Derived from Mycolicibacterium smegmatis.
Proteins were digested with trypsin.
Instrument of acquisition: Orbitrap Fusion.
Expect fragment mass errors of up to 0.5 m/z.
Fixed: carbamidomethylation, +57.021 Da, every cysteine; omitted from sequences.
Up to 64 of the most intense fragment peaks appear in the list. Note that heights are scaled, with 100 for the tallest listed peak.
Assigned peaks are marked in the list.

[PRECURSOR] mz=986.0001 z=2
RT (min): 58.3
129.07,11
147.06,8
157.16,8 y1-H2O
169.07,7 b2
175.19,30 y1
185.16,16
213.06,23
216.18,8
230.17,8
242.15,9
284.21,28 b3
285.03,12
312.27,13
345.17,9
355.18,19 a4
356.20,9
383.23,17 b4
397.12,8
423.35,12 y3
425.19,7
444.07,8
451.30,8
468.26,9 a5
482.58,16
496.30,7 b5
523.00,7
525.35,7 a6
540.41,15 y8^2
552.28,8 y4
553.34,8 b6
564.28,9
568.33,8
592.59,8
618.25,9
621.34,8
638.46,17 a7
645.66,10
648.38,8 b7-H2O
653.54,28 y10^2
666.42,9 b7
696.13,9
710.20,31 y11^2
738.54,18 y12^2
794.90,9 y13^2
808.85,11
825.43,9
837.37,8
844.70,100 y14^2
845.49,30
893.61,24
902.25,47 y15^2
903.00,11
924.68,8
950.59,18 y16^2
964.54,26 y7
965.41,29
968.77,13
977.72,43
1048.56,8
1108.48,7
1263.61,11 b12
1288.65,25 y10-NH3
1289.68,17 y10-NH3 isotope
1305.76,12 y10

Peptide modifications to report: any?
Nope.

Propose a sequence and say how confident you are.
#1 APDVLGLPEDQQRETFR | 0.99